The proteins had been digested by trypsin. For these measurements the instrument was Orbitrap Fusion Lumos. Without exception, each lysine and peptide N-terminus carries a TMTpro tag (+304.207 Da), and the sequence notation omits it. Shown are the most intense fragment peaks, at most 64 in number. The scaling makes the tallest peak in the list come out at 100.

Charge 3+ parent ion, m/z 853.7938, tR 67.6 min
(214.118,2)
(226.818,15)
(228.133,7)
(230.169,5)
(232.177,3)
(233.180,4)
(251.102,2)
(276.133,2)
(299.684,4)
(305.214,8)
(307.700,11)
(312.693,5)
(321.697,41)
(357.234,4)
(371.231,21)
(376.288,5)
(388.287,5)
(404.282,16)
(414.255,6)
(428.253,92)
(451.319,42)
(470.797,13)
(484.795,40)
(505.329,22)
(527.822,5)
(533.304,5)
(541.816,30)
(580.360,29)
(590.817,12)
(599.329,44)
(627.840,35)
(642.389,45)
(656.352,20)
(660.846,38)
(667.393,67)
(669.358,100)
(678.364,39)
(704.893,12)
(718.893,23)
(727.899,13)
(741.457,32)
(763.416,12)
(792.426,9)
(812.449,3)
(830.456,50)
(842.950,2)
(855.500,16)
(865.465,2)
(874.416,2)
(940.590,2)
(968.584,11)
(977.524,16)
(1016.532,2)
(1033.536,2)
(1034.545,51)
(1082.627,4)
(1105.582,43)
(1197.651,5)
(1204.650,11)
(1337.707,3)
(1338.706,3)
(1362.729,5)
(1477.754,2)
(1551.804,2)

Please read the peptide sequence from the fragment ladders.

Precursor m/z = 853.7938, charge = 3+, neutral mass = 2558.360 Da.

We read the y series from the C-terminus, starting from water plus a proton (19.018):
y1 451.319: +432.301 = K(+304.21)
y2 580.360: +129.041 = E
y3 667.393: +87.033 = S
y4 830.456: +163.063 = Y
y5 977.524: +147.068 = F
y6 1034.545: +57.021 = G
y7 1105.582: +71.037 = A
y8 1204.650: +99.068 = V
y10 1362.729: +158.079 = a gap, perhaps A + S, or G + T
y11 1477.754: +115.025 = D
The gap from the last y ion to the whole peptide (MH+) is 1081.61, which corresponds to a gap of unknown composition

b series | from N-terminus | start H+ (1.007):
b1 404.282: +403.275 = V with the terminal +304.21
b2 505.329: +101.047 = T
b3 642.389: +137.060 = H
b4 741.457: +99.068 = V
b5 855.500: +114.043 = N
b6 968.584: +113.084 = L/I
b7 1082.627: +114.043 = N
b8 1197.651: +115.024 = D

Partial sequence: VTHVNLND{158.079}VAGFYSEK. Leu and Ile weigh the same, so both are written L.

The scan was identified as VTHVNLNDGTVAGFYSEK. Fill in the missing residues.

Gap 158.079 -> GT (158.069)
Its calculated mass is 2558.363 Da, and the precursor gives 2558.360.

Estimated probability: 99%
Annotation: 214.118 internal-VN; 228.133 internal-NL; 251.102 internal-YS; 276.133 internal-AGF; 305.214 intact tag; 312.693 b3-H2O^2; 321.697 b3^2; 371.231 b4^2; 376.288 a1; 404.282 b1; 428.253 b5^2; 451.319 y1; 484.795 b6^2; 505.329 b2; 533.304 b7-NH3^2; 541.816 b7^2; 580.360 y2; 590.817 b8-NH3^2; 599.329 b8^2; 627.840 b9^2; 642.389 b3; 667.393 y3; 669.358 b10-H2O^2; 678.364 b10^2; 718.893 b11-H2O^2; 727.899 b11^2; 741.457 b4; 763.416 b12^2; 812.449 y4-H2O; 830.456 y4; 855.500 b5; 865.465 b14^2; 940.590 a6; 968.584 b6; 977.524 y5; 1016.532 y6-H2O; 1034.545 y6; 1082.627 b7; 1105.582 y7; 1197.651 b8; 1204.650 y8; 1337.707 b10-H2O; 1338.706 b10-NH3; 1362.729 y10; 1477.754 y11